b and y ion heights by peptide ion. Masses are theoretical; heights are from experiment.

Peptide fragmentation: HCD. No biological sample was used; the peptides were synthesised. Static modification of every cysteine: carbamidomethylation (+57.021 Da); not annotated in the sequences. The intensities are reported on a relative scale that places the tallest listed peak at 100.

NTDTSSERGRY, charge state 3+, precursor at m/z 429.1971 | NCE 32
182.081 2 y1
216.098 4 b2
276.156 8 y4 2+
340.677 3 y5 2+
384.193 15 y6 2+
395.204 5 y3
427.709 43 y7 2+
478.233 100 y8 2+
535.747 52 y9 2+
586.271 22 y10 2+

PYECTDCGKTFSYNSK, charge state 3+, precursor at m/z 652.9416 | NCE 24
261.123 30 b2
390.166 20 b3
596.277 30 y10 2+
745.352 10 y6
766.271 20 b6
784.329 40 y13 2+
846.399 20 y7
848.851 100 y14 2+
930.382 60 y15 2+

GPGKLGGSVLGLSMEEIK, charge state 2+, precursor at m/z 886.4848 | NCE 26
147.113 22 y1
155.081 9 b2
212.103 6 b3
260.197 39 y2
340.198 73 b4
389.239 17 y3
453.282 100 b5
510.303 26 b6
518.282 5 y4
567.325 15 b7
649.323 8 y5
654.357 19 b8
692.369 6 b15 2+
736.355 51 y6
753.425 42 b9
756.890 23 b16 2+
780.937 22 y15 2+
809.448 32 y16 2+
813.432 8 b17 2+
849.439 18 y7
857.974 7 y17 2+
866.509 42 b10
906.460 67 y8
923.531 8 b11
1019.544 56 y9
1036.615 31 b12
1118.613 28 y10
1205.645 15 y11
1262.666 24 y12
1319.688 86 y13
1383.730 7 b15
1432.772 61 y14
1512.773 16 b16

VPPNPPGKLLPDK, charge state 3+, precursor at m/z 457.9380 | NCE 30
147.113 15 y1
197.128 21 b2
262.140 6 y2
357.231 1 y6 2+
359.193 50 y3
408.224 1 b4
434.269 9 y8 2+
472.277 15 y4
482.795 100 y9 2+
539.816 13 y10 2+
585.361 10 y5
588.343 56 y11 2+
636.869 62 y12 2+
713.456 1 y6
770.477 5 y7
867.530 20 y8
964.583 70 y9
1078.625 2 y10